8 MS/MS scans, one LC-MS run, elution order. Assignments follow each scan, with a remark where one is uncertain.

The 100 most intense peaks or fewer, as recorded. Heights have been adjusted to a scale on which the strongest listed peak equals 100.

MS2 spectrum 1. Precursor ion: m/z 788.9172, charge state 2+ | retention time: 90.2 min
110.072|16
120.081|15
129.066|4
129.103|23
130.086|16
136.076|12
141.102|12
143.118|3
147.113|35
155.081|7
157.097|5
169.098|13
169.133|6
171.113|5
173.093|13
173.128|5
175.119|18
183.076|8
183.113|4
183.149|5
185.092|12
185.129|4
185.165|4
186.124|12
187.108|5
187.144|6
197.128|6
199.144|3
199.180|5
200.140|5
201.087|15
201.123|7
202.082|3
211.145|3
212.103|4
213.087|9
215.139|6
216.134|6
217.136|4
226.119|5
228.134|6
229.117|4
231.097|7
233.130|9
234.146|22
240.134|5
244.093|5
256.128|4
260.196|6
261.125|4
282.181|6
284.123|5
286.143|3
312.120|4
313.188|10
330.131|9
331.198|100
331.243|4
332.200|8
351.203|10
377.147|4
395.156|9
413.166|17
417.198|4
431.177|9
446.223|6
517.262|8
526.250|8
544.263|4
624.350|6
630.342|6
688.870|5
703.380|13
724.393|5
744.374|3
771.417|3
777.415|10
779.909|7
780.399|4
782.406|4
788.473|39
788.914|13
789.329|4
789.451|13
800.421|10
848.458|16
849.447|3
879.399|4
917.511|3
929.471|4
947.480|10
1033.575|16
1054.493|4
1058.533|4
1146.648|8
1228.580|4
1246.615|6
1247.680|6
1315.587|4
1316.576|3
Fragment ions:
* 120.08 = Imm-F
* 129.10 = y1-H2O
* 130.09 = y1-NH3
* 147.11 = y1
* 157.10 = PS-CO internal
* 173.09 = a2
* 183.08 = b2-H2O
* 185.09 = PS internal
* 185.13 = IA internal
* 187.14 = TI-CO internal
* 197.13 = TI-H2O internal
* 201.09 = b2
* 213.09 = DP internal
* 215.14 = TI internal
* 216.13 = y2-H2O
* 231.10 = ET internal
* 234.15 = y2
* 284.12 = ADP internal
* 312.12 = b3-H2O
* 313.19 = y3-H2O
* 330.13 = b3
* 331.20 = y3
* 332.20 = y3 M+1
* 413.17 = b4-H2O
* 431.18 = b4
* 446.22 = y4
* 517.26 = y5
* 526.25 = b5-H2O
* 544.26 = b5
* 624.35 = y11++
* 630.34 = y6
* 688.87 = y12++
* 724.39 = y13++
* 777.42 = y7
* 779.91 = parent-H2O++
* 780.40 = parent-NH3++
* 782.41 = b7-H2O
* 788.91 = parent++
* 800.42 = b7
* 848.46 = y8
* 929.47 = b8-H2O
* 947.48 = b8
* 1033.58 = y9
* 1146.65 = y10
* 1246.62 = b11
* 1247.68 = y11
Top candidate: EAETIK(cam)AFIADPSK
Match confidence: 90%

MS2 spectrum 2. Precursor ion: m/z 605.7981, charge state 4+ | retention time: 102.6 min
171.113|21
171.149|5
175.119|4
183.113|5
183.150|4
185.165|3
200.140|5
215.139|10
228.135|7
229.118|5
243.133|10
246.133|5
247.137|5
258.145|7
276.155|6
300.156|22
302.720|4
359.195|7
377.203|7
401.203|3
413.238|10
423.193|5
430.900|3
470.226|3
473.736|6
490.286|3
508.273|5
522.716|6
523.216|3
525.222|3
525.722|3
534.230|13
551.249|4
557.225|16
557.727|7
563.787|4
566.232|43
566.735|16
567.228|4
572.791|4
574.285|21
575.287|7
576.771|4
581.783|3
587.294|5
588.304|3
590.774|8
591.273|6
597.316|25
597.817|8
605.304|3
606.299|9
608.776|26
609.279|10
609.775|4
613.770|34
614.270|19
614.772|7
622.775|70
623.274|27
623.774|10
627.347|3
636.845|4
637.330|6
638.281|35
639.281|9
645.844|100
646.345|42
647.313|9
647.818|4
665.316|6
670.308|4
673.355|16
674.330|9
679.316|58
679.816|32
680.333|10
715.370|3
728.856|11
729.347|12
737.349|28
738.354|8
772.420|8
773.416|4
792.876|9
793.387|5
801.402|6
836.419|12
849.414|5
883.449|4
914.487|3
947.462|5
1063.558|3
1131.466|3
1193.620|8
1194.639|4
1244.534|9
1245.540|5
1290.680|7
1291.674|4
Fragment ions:
* 200.14 = VQ-CO internal
* 228.14 = VQ internal
* 258.15 = y2-H2O
* 276.16 = y2
* 359.20 = y3-CH4SO
* 423.19 = y3
* 473.74 = y8-H2O++
* 522.72 = b8++
* 523.22 = b8++ M+1
* 534.23 = y4-NH3
* 551.25 = y4
* 557.23 = b9-H2O++
* 557.73 = b9-H2O++ M+1
* 566.23 = b9++
* 566.74 = b9++ M+1
* 574.29 = y5-CH4SO
* 575.29 = y5-CH4SO M+1
* 613.77 = b10-H2O++
* 614.27 = b10-H2O++ M+1
* 614.77 = b10-H2O++ M+2
* 622.78 = b10++
* 623.27 = b10++ M+1
* 623.77 = b10++ M+2
* 636.85 = y11-NH3++
* 638.28 = y5
* 639.28 = y5 M+1
* 670.31 = b11-H2O++
* 673.36 = y6-CH4SO
* 679.32 = b11++
* 679.82 = b11++ M+1
* 728.86 = b12++
* 737.35 = y6
* 738.35 = y6 M+1
* 772.42 = y7-CH4SO
* 773.42 = y7-CH4SO M+1
* 792.88 = b13++
* 836.42 = y7
* 947.46 = y8-NH3
* 1063.56 = y9
* 1131.47 = b9
* 1244.53 = b10
* 1245.54 = b10 M+1
Top candidate: M(diox)MHTRPEESLLVQVVSQM(ox)EK
Match confidence: 50%
Runners-up: MM(diox)HTRPEESLLVQVVSQM(ox)EK (35%)
The peaks do not settle the modification site.

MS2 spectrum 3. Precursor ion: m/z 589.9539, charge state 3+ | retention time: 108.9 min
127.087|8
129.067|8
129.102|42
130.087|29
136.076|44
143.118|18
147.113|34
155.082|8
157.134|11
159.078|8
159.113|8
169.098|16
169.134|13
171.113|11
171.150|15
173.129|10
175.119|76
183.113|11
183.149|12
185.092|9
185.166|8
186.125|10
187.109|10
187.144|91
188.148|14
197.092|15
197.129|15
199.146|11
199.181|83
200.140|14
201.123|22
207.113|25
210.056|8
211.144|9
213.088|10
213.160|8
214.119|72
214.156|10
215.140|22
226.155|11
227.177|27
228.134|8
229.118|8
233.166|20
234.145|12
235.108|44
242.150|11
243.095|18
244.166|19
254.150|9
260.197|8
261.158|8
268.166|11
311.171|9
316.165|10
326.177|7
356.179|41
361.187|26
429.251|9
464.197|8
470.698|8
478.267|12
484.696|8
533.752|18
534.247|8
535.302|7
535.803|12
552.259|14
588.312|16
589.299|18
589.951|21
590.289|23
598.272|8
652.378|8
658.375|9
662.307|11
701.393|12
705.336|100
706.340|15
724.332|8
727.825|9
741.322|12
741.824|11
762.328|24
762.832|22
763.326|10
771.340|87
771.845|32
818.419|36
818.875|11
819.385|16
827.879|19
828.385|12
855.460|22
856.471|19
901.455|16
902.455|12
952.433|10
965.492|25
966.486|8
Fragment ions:
* 175.12 = y1
* 199.18 = a2
* 227.18 = b2
* 552.26 = y15+++
* 589.95 = parent+++
* 590.29 = parent+++ M+1
* 598.27 = y11++
* 662.31 = y12++
* 701.39 = y6
* 727.83 = y13++
* 762.33 = y14-H2O++
* 762.83 = y14-H2O++ M+1
* 771.34 = y14++
* 771.85 = y14++ M+1
* 818.88 = y15-H2O++
* 819.39 = y15-NH3++
* 827.88 = y15++
* 828.39 = y15++ M+1
Top candidate: IISMQEGGNVGQVLER with a potassium ion in place of a proton (+37.956 Da) (unlocalised)
Match confidence: 30%

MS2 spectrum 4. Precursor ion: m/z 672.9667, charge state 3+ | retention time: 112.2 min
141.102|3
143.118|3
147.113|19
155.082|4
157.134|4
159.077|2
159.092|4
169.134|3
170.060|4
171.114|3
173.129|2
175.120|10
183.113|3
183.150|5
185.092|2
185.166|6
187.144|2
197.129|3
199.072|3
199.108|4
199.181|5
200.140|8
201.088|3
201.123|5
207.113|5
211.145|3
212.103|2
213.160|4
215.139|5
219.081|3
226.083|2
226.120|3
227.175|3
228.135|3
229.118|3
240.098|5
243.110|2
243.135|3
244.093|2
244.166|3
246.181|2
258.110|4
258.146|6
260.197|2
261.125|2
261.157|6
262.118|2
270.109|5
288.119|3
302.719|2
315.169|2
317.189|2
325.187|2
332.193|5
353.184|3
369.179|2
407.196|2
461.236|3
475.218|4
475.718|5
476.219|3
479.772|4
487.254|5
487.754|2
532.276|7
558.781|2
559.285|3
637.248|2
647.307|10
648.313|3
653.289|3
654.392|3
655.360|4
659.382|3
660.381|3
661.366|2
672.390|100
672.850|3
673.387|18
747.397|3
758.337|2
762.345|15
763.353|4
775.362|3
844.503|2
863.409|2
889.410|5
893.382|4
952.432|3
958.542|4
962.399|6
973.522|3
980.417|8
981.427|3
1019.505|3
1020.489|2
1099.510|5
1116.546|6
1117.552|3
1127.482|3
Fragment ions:
* 147.11 = y1
* 261.16 = y2
* 315.17 = y3-NH3
* 332.19 = y3
* 461.24 = y4
* 532.28 = y5
* 647.31 = b5
* 648.31 = b5 M+1
* 758.34 = y7-NH3
* 762.35 = b6
* 763.35 = b6 M+1
* 775.36 = y7
* 889.41 = y8
* 893.38 = b7
* 962.40 = b8-H2O
* 980.42 = b8
* 981.43 = b8 M+1
* 1127.48 = b9
Top candidate: DDRFLDMSFNQDAEANK with an M+1 precursor
Match confidence: 99%

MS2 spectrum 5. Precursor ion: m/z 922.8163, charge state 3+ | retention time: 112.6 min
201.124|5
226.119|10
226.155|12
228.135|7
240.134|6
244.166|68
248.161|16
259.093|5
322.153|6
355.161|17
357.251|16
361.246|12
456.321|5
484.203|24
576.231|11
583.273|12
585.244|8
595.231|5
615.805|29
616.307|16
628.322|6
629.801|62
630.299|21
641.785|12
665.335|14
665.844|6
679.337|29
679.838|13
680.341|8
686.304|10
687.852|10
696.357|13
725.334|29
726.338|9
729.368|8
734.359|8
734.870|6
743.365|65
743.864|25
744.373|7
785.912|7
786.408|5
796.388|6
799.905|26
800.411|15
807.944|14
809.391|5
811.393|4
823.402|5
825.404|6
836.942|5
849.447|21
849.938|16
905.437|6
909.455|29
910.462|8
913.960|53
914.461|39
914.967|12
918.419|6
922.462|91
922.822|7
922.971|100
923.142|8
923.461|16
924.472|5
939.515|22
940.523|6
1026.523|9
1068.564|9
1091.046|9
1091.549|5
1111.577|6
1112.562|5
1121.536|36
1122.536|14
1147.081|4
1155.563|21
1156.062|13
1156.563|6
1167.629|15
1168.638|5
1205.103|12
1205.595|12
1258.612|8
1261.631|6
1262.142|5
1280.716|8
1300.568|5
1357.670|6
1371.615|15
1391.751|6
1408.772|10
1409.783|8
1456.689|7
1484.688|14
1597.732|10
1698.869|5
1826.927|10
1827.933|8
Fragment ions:
* 226.12 = PQ internal
* 226.16 = y2-H2O
* 228.14 = VQ internal
* 244.17 = y2
* 259.09 = EE internal
* 355.16 = EPQ internal
* 357.25 = y3
* 456.32 = y4
* 484.20 = EPQE internal
* 583.27 = PQEEV internal
* 629.80 = b12++
* 630.30 = b12++ M+1
* 679.34 = b13++
* 679.84 = b13++ M+1
* 680.34 = b13++ M+2
* 696.36 = PQEEVL internal
* 725.33 = b7
* 726.34 = b7 M+1
* 734.36 = b14-H2O++
* 743.37 = b14++
* 743.86 = b14++ M+1
* 799.91 = b15++
* 800.41 = b15++ M+1
* 849.45 = b16++
* 905.44 = b17-NH3++
* 909.46 = b9
* 910.46 = b9 M+1
* 913.96 = b17++
* 914.46 = b17++ M+1
* 914.97 = b17++ M+2
* 939.52 = y8
* 940.52 = y8 M+1
* 1026.52 = b19++
* 1068.56 = y9
* 1091.05 = b20++
* 1091.55 = b20++ M+1
* 1121.54 = b11
* 1122.54 = b11 M+1
* 1155.56 = b21++
* 1156.06 = b21++ M+1
* 1156.56 = b21++ M+2
* 1167.63 = y10
* 1168.64 = y10 M+1
* 1205.10 = b22++
* 1205.60 = b22++ M+1
* 1258.61 = b12
* 1261.63 = b23++
* 1262.14 = b23++ M+1
* 1280.72 = y11
* 1357.67 = b13
* 1391.75 = y12-NH3
* 1408.77 = y12
* 1409.78 = y12 M+1
* 1826.93 = b17
* 1827.93 = b17 M+1
Top candidate: GQNGPRN(deam)ALPDHVQIVEPQEEVLPK with an M+1 precursor
Match confidence: 30%
Runners-up: GQN(deam)GPRNALPDHVQIVEPQEEVLPK with an M+1 precursor (25%)

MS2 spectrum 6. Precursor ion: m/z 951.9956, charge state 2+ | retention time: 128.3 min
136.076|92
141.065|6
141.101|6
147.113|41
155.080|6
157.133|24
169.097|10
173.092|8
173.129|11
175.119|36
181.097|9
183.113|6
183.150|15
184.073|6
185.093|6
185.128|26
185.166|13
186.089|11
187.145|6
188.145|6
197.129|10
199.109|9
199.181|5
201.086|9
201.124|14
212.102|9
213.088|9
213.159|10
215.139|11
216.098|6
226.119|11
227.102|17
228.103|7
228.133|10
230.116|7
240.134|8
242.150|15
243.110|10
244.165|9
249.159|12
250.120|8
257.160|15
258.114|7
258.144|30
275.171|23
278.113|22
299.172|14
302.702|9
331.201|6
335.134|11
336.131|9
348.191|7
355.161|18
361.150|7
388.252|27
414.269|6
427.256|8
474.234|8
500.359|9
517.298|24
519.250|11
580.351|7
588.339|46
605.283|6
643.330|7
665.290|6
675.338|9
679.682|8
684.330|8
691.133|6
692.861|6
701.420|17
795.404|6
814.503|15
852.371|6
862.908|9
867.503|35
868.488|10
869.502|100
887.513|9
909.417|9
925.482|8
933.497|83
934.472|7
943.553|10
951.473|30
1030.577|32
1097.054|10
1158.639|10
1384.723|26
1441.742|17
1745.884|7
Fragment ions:
* 136.08 = Imm-Y
* 147.11 = y1
* 157.13 = a2
* 185.13 = b2
* 257.16 = y2-H2O
* 258.14 = y2-NH3
* 275.17 = y2
* 335.13 = YNG internal
* 348.19 = b3
* 355.16 = PEQ internal
* 388.25 = y3
* 427.26 = ELIA internal
* 517.30 = y4
* 519.25 = b5
* 588.34 = y5
* 692.86 = y12++
* 701.42 = y6
* 814.50 = y7
* 943.55 = y8
* 1030.58 = y9
* 1158.64 = y10
* 1384.72 = y12
* 1441.74 = y13
Top candidate: ALYNGPEQSELIAEIQK
Match confidence: 99%

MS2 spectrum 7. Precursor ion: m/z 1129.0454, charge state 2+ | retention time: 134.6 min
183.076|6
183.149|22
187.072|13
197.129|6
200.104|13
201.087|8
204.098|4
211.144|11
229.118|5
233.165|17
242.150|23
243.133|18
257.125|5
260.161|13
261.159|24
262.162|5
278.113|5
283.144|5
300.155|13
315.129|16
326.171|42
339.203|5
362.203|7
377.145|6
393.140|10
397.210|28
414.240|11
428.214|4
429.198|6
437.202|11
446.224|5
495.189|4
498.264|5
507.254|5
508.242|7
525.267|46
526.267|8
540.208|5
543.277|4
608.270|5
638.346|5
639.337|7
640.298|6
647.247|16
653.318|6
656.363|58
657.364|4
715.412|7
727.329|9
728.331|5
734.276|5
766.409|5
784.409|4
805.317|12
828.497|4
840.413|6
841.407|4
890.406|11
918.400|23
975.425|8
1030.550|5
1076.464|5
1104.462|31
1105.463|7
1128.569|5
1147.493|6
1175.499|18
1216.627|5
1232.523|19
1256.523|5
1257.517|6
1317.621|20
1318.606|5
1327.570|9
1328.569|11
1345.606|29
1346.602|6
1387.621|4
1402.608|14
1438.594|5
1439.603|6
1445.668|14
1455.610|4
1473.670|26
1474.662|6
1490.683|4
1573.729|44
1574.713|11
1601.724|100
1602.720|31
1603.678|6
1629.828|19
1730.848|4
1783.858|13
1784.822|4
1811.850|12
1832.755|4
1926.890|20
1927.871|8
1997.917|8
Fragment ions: none
Top candidate: unassigned

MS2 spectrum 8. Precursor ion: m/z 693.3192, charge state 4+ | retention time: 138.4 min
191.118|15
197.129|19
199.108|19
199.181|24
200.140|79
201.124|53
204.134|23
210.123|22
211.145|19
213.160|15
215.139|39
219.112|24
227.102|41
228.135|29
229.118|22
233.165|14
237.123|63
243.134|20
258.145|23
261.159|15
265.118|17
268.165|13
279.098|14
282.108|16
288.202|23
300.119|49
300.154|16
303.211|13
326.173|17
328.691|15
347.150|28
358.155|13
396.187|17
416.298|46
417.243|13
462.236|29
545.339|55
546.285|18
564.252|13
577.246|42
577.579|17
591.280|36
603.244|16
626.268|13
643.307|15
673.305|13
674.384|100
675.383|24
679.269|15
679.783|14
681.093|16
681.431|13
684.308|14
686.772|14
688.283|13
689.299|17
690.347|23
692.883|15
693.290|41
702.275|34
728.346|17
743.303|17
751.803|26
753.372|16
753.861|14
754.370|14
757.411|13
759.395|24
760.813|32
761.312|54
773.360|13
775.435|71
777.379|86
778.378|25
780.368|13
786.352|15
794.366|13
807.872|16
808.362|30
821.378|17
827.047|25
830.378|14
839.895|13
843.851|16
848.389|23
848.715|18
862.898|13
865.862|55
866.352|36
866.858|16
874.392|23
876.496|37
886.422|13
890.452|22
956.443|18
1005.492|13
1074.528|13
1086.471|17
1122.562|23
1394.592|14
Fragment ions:
* 200.14 = a2
* 210.12 = b2-H2O
* 228.14 = b2
* 303.21 = y2
* 328.69 = y5-H2O++
* 416.30 = y3
* 545.34 = y4
* 603.24 = b5-H2O
* 674.38 = y5
* 675.38 = y5 M+1
* 757.41 = y6-H2O
* 761.31 = b7-H2O
* 775.44 = y6
* 807.87 = y13++
* 848.39 = y21+++
* 874.39 = b8-H2O
* 1005.49 = y8-H2O
Top candidate: QVYDDGTLYTPEVLDM(ox)TTEELRK with a calcium ion in place of two protons (+37.947 Da); the site is not settled
Match confidence: 30%
Runners-up: QVYDDGTLYTP(ox)EVLDMTTEELRK and a calcium ion in place of two protons (+37.947 Da), position not fixed by the fragments (10%)
The peaks do not settle the modification site.

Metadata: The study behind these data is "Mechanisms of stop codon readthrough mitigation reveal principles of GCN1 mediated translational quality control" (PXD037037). Organisms in this study: Caenorhabditis elegans and Homo sapiens. Digestion of the proteins employed trypsin. The peptide ions were fragmented by HCD; the mass spectrometer was Q Exactive HF.